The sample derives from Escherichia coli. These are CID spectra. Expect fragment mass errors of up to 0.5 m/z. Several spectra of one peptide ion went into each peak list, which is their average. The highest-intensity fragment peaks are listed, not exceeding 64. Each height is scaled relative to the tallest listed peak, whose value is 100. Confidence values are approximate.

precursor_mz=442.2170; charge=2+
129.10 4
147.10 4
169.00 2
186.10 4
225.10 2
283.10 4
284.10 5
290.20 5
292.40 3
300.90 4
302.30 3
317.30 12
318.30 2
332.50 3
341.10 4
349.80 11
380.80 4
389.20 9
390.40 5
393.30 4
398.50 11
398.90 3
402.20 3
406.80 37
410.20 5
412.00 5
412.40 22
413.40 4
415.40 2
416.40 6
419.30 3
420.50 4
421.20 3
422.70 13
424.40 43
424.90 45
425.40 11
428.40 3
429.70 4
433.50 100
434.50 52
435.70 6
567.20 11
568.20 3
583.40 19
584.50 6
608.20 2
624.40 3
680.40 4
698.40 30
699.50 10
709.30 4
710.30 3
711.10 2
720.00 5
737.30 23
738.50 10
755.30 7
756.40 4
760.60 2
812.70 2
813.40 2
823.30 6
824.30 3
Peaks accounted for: 147.10 = y1 +K; 317.30 = y3 +GL; 583.40 = y5 +HE; 698.40 = y6 +D; 349.80 = y6++; 406.80 = y7++ +N; 186.10 = b2 +AN; 567.20 = b5 +DHE; 624.40 = b6 +G; 737.30 = b7 +L; 129.10 = y1-H2O; 680.40 = y6-H2O; 283.10 = b3-H2O; 284.10 = b3-NH3; 421.20 = b4-NH3; 410.20 = a4; 433.50 = parent-H2O++; 568.20 = b5 isotope; 584.50 = y5 isotope; 699.50 = y6 isotope
Putative IDs:
  ANDHEGLK - 0.99
Modifications: none; Chemical formula: C36H58N12O14; Calculated monoisotopic mass: 882.4195 Da; Explained intensity: 47%; Bond coverage: 6 of 7; Order not shown by the fragments: H4-E5